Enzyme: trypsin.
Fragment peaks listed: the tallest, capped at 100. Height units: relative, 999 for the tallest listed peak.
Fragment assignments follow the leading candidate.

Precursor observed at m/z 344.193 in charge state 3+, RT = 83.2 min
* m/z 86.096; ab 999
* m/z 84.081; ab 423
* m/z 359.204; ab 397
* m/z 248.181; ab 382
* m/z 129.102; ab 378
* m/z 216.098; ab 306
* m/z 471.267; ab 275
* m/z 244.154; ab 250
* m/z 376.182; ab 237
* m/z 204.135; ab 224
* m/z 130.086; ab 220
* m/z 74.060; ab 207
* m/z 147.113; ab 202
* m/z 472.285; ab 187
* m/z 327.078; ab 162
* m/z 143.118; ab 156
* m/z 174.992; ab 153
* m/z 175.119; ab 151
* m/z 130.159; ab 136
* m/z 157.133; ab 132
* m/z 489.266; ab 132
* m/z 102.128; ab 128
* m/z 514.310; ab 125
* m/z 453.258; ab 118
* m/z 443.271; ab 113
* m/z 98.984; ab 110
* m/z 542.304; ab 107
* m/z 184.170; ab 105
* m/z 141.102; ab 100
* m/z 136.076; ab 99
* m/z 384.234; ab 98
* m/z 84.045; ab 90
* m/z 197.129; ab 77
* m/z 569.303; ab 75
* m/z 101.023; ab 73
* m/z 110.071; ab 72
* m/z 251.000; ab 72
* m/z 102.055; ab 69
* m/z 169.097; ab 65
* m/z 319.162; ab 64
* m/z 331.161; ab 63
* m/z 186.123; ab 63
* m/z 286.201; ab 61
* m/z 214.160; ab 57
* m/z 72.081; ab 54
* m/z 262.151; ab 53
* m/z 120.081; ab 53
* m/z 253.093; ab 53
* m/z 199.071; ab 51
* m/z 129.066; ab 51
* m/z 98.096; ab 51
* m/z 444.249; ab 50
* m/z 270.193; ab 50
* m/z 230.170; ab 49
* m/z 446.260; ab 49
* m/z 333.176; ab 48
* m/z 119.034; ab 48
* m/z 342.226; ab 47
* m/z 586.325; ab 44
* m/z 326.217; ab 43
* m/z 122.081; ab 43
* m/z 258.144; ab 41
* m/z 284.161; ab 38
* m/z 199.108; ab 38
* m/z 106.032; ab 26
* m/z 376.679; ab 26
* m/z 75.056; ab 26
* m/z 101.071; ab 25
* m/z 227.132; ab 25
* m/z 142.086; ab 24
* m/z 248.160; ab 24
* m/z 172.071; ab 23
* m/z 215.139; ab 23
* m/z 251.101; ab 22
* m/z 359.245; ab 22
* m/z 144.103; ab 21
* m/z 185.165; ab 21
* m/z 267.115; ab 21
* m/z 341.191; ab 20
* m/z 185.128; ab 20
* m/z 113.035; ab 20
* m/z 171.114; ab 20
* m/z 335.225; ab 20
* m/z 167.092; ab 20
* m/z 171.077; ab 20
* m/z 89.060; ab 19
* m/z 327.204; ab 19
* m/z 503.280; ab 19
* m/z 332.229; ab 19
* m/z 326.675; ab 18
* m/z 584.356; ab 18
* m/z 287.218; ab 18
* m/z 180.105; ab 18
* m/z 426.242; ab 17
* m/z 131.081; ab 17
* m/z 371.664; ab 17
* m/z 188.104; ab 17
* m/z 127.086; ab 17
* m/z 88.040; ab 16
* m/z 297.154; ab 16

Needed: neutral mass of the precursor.
By the relation M = (m/z − 1.00728) × 3, M is 1029.557 Da.

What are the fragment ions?
  147.11 y(1)
  74.06 y(1)^2
  319.16 y(2)
  376.18 y(3)
  489.27 y(4)
  270.19 b(2)
  384.23 b(3)
  471.27 b(4)
  542.30 b(5)
  129.10 y(1)-H2O
  130.09 y(1)-NH3
  127.09 b(2)-NH3^2
  453.26 b(4)-H2O
  227.13 b(4)-H2O^2
  443.27 a(4)
  514.31 a(5)
  84.08 immonium K-NH3
  86.10 immonium L/I

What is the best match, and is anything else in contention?
RLNSALGD(cam)K
Conf.: good

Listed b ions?
b2, b3, b4 and b5.

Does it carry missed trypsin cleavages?
1, after R1.

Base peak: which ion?
m/z 86.096 is immonium L/I: the immonium ion of leucine or isoleucine.

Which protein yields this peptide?
Aminopeptidase HP_1037 (HP_1037, O25681, Helicobacter pylori), residues 99 to 107.